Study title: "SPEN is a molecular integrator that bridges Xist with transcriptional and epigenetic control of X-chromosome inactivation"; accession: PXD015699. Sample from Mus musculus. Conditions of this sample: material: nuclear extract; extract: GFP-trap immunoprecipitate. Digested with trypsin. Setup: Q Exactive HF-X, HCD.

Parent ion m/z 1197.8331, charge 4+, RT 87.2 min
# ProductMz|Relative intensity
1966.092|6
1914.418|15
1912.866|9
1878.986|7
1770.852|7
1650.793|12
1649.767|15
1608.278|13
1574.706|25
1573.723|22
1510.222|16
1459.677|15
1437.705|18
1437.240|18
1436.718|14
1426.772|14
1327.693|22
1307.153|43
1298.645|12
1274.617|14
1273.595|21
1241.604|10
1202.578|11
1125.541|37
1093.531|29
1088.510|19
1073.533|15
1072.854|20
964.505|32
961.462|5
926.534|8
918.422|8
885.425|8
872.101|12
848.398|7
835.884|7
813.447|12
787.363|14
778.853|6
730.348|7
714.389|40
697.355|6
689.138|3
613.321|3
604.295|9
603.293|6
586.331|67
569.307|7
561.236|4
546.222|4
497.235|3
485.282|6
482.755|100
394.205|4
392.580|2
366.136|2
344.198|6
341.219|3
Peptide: YINFEHNVAGQWNPVFMQPLPEEEIVIRDDQDPREMYLR
Probability: 0.90
Modifications: none; Molecular formula: C215H319N57O64S2; Precursor error: +2.8 ppm; Bond coverage: 11 of 38; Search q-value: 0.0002; Protein: Nuclear pore complex protein Nup160 (Nup160, Q9Z0W3); Organism: Mus musculus; Residues the ladder does not order: Y1-N7, V8-A9, G10-Q11, M17-Q18, P19-D30, Q31-D32, P33-R39
Interpreted peaks: 482.755 y7++; 1307.153 y21++; 964.505 y7; 1573.723 b13; 1273.595 b11; 1088.510 b9; 1510.222 y24++; 1459.677 b12; 787.363 b13++; 1436.718 y23++; 1608.278 y26++; 1298.645 y21-NH3++; 604.295 y9++; 1912.866 b32++; 918.422 b7; 885.425 b15++; 730.348 b12++; 835.884 b14++; 603.293 int. PVFMQ; 344.198 int. PVF; 778.853 b13-NH3++